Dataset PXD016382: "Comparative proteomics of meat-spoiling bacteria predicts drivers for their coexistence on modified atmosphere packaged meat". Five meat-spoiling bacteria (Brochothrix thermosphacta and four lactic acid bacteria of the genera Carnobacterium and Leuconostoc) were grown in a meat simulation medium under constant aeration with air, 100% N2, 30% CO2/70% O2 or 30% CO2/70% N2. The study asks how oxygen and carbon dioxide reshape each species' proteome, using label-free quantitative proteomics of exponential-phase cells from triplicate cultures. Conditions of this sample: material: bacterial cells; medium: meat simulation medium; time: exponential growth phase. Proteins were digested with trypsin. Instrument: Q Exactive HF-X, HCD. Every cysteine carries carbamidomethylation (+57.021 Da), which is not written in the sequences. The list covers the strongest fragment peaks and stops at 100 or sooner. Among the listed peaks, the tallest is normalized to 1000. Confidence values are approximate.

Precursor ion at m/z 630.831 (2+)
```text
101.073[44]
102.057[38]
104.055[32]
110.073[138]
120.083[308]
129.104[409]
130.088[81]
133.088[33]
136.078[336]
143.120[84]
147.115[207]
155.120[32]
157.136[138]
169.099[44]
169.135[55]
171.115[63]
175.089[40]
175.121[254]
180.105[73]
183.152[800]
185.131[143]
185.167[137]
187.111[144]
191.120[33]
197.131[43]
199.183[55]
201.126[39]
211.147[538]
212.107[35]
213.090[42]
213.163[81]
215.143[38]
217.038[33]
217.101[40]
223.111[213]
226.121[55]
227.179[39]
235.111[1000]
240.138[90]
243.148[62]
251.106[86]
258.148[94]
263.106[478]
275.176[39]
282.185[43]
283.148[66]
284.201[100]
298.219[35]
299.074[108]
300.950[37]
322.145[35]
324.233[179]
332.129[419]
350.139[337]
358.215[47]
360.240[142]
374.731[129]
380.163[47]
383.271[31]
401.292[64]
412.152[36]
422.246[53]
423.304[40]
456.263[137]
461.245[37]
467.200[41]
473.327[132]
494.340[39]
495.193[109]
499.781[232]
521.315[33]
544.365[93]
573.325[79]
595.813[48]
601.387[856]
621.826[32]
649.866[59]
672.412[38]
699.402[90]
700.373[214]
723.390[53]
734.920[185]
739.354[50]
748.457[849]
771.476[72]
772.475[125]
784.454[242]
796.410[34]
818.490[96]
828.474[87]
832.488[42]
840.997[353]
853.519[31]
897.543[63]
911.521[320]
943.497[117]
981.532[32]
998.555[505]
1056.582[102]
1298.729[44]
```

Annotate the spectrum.
- y(1), 175.121
- y(3), 360.240
- y(4), 473.327
- y(5), 544.365
- y(6), 601.387
- y(7), 748.457
- y(7)++, 374.731
- y(8), 911.521
- y(8)++, 456.263
- y(9), 998.555
- y(9)++, 499.781
- b(2), 263.106
- b(3), 350.139
- y(9)-NH3, 981.532
- b(3)-H2O, 332.129
- b(4)-H2O, 495.193
- a(2), 235.111
- a(3), 322.145
- prec-H2O++, 621.826
- int LG-CO, 143.120
- int AL-CO, 157.136
- int LG, 171.115
- int AL, 185.131
- int SY-CO, 223.111
- int SY, 251.106
- Imm-F, 120.083
- Imm-Y, 136.078

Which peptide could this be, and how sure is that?
DFSYFGALGKR
Certainty: confident

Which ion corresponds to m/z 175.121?
What appears at m/z 175.121 is y(1), namely the last residue (R), charge 1+.

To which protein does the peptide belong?
Redox-sensing transcriptional repressor Rex (rex, A0AB35G1J7, Leuconostoc gelidum), residues 52 to 62; it is shared, with other genes numbering 3.

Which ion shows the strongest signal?
m/z: 235.111 | Ion: a(2) | Description: the first 2 residues (DF), charge 1+, minus CO

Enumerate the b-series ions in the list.
b2 and b3.